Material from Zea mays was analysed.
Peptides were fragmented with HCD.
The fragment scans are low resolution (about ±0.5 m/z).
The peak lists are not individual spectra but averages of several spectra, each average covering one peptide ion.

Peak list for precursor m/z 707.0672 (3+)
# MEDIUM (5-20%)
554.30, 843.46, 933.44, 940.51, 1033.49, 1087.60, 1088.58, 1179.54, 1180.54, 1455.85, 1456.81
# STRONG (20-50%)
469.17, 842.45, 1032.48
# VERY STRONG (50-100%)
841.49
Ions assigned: y7 (841.49), y8 (940.51), y9 (1087.60), y13 (1455.85), b9 (933.44), b10 (1032.48), b11 (1179.54), y7 iso1 (842.45), b10 iso1 (1033.49), y9 iso1 (1088.58), b11 iso1 (1180.54), y13 iso1 (1456.81)
Sequences that fit:
1. IYGAMKPTAVFVPLEEILK (0.90)
Chemical formula: C101H163N21O26S
Calculated mass: 2118.1799 Da
Explained intensity: 82%
Bonds covered: 5 of 18
Order not fixed by the main ion series: I1-K6, P7-A9, P13-K19